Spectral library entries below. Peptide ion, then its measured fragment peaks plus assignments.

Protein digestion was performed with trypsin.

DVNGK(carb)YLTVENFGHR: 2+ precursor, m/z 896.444
127.0867,43
129.1024,14
136.0758,23 = immonium Y
144.1132,4
158.0925,4 = y1-NH3+
172.0717,15 = int(NG)
175.1190,44 = y1+
186.1237,7 = int(VN-CO)
187.1077,52 = a2+
189.0983,22
214.1194,4 = int(VN)
215.1028,32 = b2+
229.1302,9 = int(GK(carb))
249.1593,5
281.1244,5
283.1395,14
298.1503,4
299.1348,11
300.1666,7
309.1181,5
312.1784,10 = y2+
319.1424,4 = int(NFG)
326.1456,23
329.1458,17 = b3+
343.1721,24 = int(NGK(carb))
369.1994,19 = y3+
385.1836,5
386.1663,25 = b4+
392.1922,8 = int(GK(carb)Y)
403.1941,17
441.1707,7
447.2554,4
453.2056,5
512.2457,4
516.2684,12 = y4+
523.2136,6
540.2408,11 = b5-NH3+
557.2686,7 = b5+
588.3082,4
613.2816,7 = y5-NH3+
630.3098,34 = y5+
677.3257,6
686.2762,5
703.3036,5 = b6-NH3+
741.3455,4 = y6-H2O+
759.3528,46 = y6+
841.3951,4 = y7-NH3+
858.4208,43 = y7+
867.4138,6
899.4362,4
915.4409,4
941.4565,7 = y8-H2O+
942.4529,10
959.4691,95 = y8+
1054.5345,6 = y9-H2O+
1055.5354,7 = y9-NH3+
1072.5529,80 = y9+
1217.6085,9 = y10-H2O+
1218.5978,10 = y10-NH3+
1235.6167,100 = y10+
1320.6343,5
1389.6925,5 = y11-NH3+
1420.7325,5
1446.7261,7
Chance of being right: 90%